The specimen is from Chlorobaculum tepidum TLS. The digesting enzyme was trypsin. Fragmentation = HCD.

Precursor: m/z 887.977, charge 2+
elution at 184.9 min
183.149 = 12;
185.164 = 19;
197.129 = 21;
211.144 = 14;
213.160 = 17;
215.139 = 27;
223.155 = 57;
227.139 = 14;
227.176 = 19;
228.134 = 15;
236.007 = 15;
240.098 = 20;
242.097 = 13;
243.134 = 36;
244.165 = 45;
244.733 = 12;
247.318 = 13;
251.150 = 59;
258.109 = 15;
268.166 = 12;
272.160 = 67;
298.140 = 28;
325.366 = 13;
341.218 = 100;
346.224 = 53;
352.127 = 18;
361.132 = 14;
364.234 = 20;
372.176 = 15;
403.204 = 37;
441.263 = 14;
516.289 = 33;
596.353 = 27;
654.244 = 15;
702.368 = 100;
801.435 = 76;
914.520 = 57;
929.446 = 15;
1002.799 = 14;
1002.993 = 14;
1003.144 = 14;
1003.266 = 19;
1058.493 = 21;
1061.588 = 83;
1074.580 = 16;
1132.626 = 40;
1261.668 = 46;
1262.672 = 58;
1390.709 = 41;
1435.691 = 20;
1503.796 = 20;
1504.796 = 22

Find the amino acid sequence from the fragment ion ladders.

With a charge of 2+, the precursor at m/z 887.977 amounts to 1773.939 Da as a neutral molecule.

In the y series, reading runs from the C-terminus and begins at water plus a proton (19.018):
y? 403.204: +384.186 = an open gap
y? 516.289: +113.085 = L/I
y? 702.368: +186.079 = W
y? 801.435: +99.067 = V
y? 914.520: +113.085 = L/I
y? 1061.588: +147.068 = F
y? 1132.626: +71.038 = A
y? 1261.668: +129.042 = E
y? 1390.709: +129.041 = E
y? 1503.796: +113.087 = L/I
Spacing between the final y ion and MH+: 271.15 = an open gap

From these steps alone: (271.15 Da)LEEAFLVWL(384.186 Da). L is written for L/I.

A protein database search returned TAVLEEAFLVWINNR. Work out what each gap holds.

271.15: TAV, 271.153 by calculation
384.186: NNR, 384.187 by calculation
The whole peptide comes to 1773.941 Da, against 1773.939 measured.

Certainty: 99%
Explained peaks:
- 403.204: y3
- 516.289: y4
- 702.368: y5
- 801.435: y6
- 914.520: y7
- 1061.588: y8
- 1132.626: y9
- 1261.668: y10
- 1390.709: y11
- 1503.796: y12
- 272.160: b3
- 244.165: a3
- 185.164: internal VL-28
- 213.160: internal VL
- 215.139: internal LE-28
- 228.134: internal IN
- 243.134: internal LE
- 372.176: internal LEE
- 1262.672: y10 M+1
- 1504.796: y12 M+1